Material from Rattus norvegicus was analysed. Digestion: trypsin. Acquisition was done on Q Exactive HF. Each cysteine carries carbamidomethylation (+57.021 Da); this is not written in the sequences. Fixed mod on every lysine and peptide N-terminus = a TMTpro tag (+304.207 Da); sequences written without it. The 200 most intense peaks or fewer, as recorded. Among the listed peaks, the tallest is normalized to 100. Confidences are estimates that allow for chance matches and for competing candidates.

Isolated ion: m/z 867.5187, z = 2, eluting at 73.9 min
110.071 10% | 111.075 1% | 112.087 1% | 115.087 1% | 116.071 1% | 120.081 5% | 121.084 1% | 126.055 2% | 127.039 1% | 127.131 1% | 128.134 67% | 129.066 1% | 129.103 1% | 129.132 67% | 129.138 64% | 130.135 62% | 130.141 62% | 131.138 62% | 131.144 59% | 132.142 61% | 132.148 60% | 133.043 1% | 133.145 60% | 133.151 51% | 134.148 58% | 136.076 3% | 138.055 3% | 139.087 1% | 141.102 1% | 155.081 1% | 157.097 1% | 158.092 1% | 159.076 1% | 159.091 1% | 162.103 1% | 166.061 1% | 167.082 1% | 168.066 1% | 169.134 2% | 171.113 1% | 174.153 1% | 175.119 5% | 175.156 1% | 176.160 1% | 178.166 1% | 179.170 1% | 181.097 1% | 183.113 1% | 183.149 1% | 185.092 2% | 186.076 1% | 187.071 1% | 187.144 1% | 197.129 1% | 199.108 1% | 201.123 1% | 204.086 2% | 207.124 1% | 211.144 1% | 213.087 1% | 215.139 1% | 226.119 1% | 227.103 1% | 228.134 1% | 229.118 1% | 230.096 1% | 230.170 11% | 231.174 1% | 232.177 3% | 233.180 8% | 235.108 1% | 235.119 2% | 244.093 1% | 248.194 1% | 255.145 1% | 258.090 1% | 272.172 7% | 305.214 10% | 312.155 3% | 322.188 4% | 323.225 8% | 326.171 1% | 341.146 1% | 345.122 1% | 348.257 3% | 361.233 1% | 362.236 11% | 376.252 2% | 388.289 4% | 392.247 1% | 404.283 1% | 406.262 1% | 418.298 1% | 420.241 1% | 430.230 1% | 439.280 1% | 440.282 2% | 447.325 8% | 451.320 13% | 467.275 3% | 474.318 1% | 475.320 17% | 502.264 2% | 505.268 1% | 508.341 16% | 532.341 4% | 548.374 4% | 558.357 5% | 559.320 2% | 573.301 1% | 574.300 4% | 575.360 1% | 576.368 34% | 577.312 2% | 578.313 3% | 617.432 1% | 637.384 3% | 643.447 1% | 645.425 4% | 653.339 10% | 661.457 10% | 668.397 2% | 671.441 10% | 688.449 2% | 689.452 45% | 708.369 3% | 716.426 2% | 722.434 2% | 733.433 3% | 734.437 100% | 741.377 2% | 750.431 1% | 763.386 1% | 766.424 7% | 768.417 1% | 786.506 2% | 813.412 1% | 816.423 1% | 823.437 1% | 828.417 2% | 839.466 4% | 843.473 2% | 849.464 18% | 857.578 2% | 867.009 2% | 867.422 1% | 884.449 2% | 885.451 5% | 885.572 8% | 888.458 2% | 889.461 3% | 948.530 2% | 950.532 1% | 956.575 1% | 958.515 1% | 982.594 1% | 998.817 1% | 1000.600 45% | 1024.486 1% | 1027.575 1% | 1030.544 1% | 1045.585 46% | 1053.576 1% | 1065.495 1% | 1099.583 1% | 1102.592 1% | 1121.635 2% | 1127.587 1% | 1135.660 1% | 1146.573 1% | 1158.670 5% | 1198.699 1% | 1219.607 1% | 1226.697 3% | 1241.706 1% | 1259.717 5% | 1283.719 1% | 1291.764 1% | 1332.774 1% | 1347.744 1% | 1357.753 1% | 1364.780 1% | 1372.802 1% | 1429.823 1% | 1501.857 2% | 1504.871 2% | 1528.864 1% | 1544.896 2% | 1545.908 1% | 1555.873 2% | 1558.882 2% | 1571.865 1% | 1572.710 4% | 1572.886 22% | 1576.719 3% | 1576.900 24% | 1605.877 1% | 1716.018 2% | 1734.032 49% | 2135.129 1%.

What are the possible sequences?
1) GITLPVDPEGK: 0.99

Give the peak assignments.
451.320: y1; 508.341: y2; 637.384: y3; 734.437: y4; 849.464: y5; 948.530: y6; 1045.585: y7; 1158.670: y8; 1259.717: y9; 1372.802: y10; 362.236: b1; 475.320: b2; 576.368: b3; 689.452: b4; 786.506: b5; 885.572: b6; 1000.600: b7; 1226.697: b9; 1283.719: b10; 716.426: y4-H2O; 1027.575: y7-H2O; 1241.706: y9-H2O; 558.357: b3-H2O; 671.441: b4-H2O; 982.594: b7-H2O; 447.325: a2; 548.374: a3; 661.457: a4; 857.578: a6; 1198.699: a9; 1734.032: p; 159.076: internal-EG-CO; 169.134: internal-PV-CO; 183.149: internal-LP-CO; 185.092: internal-DP-CO; 187.071: internal-EG; 187.144: internal-IT-CO; 197.129: internal-PV; 199.108: internal-PE-CO; 211.144: internal-LP; 213.087: internal-DP; 215.139: internal-IT; 227.103: internal-PE; 312.155: internal-PVD; 305.214: tag ion; 127.131: tag reporter; 128.134: tag reporter; 129.132: tag reporter; 129.138: tag reporter; 130.135: tag reporter; 130.141: tag reporter; 131.138: tag reporter; 131.144: tag reporter; 132.142: tag reporter; 132.148: tag reporter; 133.145: tag reporter; 133.151: tag reporter; 134.148: tag reporter

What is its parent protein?
Heterogeneous nuclear ribonucleoprotein F (Hnrnpf, Q794E4), residues 140 to 150.